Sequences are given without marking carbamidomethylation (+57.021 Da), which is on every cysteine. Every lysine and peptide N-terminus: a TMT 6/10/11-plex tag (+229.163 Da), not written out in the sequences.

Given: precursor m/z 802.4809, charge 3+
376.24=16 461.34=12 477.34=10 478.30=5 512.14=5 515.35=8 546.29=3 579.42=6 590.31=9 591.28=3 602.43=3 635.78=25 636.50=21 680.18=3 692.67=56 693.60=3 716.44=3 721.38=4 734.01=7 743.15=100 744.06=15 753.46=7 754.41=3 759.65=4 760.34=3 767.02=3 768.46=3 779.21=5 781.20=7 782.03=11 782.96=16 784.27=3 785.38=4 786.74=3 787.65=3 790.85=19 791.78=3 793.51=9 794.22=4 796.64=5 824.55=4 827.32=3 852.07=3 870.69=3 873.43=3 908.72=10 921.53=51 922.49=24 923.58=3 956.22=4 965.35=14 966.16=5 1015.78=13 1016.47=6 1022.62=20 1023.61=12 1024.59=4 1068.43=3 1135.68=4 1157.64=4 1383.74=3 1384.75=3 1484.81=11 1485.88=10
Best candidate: QQTESLLQLLTPAYITK (confidence 0.99)
Chemical formula: C104[13C]8H187N23[15N]2O32 | Calculated monoisotopic mass: 2404.3983 Da | Precursor error: +9.4 ppm | Share of listed intensity explained: 68% | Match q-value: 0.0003 | Source protein: Sentrin-specific protease 8 (SENP8, Q96LD8) | Position in protein: 181-197 | Protein's organism: Homo sapiens | Observed mass: 2404.421 Da
Peak annotations: 743.15 b11++, 692.67 b10++, 921.53 y6, 635.78 b9++, 922.49 y6 iso1, 1022.62 y7, 376.24 y1, 965.35 b15++, 1015.78 b16++ or y16-H2O++, 461.34 y6++, 1023.61 y7 iso1, 1484.81 b11, 477.34 y2, 1485.88 b11 iso1, 908.72 b14++, 590.31 y3, 515.35 b7++, 753.46 y4, 734.01 b11-H2O++, 579.42 b8++, 1135.68 y8, 785.38 b5-H2O, 1157.64 b8, 824.55 y5, 716.44 b4, 754.41 y4 iso1, 1383.74 b10, 591.28 y3 iso1

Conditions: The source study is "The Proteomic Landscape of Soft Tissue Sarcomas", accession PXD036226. Sample source (organism): Homo sapiens. Sample details: material: formalin-fixed paraffin-embedded tumour tissue; clinical group: soft tissue sarcoma; mixed: 10 sarcoma patient samples plus pooled reference; fraction: high-pH fraction 04. Protein digestion was performed with trypsin. Fragment spectra were generated by CID and measured on Orbitrap Fusion Lumos. Fragments were measured at unit resolution, so match them within 0.5 m/z.